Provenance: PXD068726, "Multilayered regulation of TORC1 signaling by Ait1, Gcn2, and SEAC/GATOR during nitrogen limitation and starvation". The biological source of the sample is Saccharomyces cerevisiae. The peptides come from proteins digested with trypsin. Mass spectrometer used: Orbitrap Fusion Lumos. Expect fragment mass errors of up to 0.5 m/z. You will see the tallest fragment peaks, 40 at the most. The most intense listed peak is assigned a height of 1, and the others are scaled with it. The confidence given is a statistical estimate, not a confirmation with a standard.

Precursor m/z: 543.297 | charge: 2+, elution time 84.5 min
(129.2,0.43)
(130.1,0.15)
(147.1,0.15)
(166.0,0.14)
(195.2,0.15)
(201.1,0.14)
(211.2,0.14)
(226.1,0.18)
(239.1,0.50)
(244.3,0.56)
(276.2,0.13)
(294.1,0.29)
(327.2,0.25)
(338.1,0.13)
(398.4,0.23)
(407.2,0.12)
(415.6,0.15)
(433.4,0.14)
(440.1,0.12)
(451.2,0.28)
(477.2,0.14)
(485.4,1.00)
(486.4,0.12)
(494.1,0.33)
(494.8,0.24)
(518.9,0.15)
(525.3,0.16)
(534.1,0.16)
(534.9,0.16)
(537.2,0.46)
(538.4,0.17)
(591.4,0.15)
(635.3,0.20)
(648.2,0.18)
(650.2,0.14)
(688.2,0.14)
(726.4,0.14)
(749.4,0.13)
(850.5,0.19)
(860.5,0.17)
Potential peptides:
  HTVLPLT[Phospho]PK (very strong, 99%)
Mods: phosphorylation on T7
Chemical formula: C47H81N12O15P
Calculated mass: 1084.5682 Da
Bond coverage: 5 of 8
From protein: Protein phosphatase type 2A regulatory subunit RTS3 (RTS3, P53289)
Protein positions: 146-154
Measured neutral mass: 1084.579 Da
Order taken from the database: H1-T2, P5-T7
Ion assignments: 244.3 [y2], 239.1 [b2], 537.2 [y5-H3PO4], 129.2 [y1-H2O], 494.1 [prec-H3PO4(2+)], 451.2 [b4], 327.2 [y3-H3PO4], 635.3 [y5], 850.5 [y8-H3PO4], 226.1 [y2-H2O or b4(2+)], 538.4 [y5-H3PO4 M+1], 534.1 [prec-H2O(2+)], 147.1 [y1], 211.2 [a2], 749.4 [y7-H3PO4], 338.1 [b3]